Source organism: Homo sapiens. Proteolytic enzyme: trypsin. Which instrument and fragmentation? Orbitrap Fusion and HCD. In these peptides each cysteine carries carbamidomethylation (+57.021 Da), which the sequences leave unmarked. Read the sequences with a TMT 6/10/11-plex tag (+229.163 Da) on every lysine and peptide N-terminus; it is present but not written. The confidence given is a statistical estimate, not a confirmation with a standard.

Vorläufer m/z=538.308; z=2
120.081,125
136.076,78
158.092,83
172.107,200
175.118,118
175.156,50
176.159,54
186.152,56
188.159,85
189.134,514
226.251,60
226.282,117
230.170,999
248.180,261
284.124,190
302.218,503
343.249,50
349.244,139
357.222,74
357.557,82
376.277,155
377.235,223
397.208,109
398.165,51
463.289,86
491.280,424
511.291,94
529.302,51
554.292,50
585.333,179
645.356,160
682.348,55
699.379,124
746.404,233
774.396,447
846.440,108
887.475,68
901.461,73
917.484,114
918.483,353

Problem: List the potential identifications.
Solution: FNPGELR[Methyl] 90%

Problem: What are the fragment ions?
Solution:
y1	189.13
y2	302.22
y5	585.33
y6	699.38
b1	377.24
b2	491.28
b4	645.36
b5	774.40
b6	887.48
y1-NH3	172.11
y6-NH3	682.35
a1	349.24
a2	463.29
a5	746.40
precursor-H2O^2	529.30
internal PGE	284.12
internal PGEL	397.21
internal NPGE	398.17
imm(F)	120.08
cleaved tag	230.17

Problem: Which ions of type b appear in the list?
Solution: b1, b2, b4, b5 and b6.

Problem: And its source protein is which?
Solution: Transcription elongation regulator 1 (TCERG1, O14776), residues 14 to 20.

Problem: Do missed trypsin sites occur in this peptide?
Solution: None present.